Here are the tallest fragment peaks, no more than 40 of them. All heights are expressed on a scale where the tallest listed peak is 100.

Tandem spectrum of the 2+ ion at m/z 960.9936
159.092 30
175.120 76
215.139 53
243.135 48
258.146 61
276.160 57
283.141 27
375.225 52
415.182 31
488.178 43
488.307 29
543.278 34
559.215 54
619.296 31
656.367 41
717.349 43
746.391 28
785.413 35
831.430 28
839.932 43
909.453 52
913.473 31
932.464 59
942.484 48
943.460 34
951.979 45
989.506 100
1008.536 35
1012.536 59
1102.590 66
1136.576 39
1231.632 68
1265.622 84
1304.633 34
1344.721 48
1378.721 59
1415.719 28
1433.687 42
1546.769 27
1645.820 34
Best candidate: LEGDKLEQVYEELVEK (near certain, 99%)
PTMs: none
Chemical formula: C85H137N19O31
Precursor mass error: -0.1 ppm
Observed mass: 1919.973 Da
Order not shown by the fragments: L1-E2, G3-D4, E15-K16
Peak labels: 215.139 = a2; 243.135 = b2; 258.146 = y2-H2O; 276.160 = y2; 375.225 = y3; 415.182 = b4; 488.307 = y4; 543.278 = b5; 656.367 = b6; 717.349 = b12^2; 746.391 = y6; 785.413 = b7; 831.430 = y14-NH3^2; 839.932 = y14^2; 909.453 = y7; 913.473 = b8; 951.979 = parent-H2O^2; 1008.536 = y8; 1012.536 = b9; 1136.576 = y9; 1265.622 = y10; 1304.633 = b11; 1378.721 = y11; 1433.687 = b12; 1546.769 = b13; 1645.820 = b14

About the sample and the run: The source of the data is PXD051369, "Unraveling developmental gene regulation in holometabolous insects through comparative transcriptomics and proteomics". The analysed material came from Bombyx mori. Sample details: material: whole animal; time: pupa, day 3 post-pupation; stage: pupa. Enzyme used for proteolysis: trypsin. Fragmentation was carried out by HCD, with Orbitrap Exploris 480 as the instrument.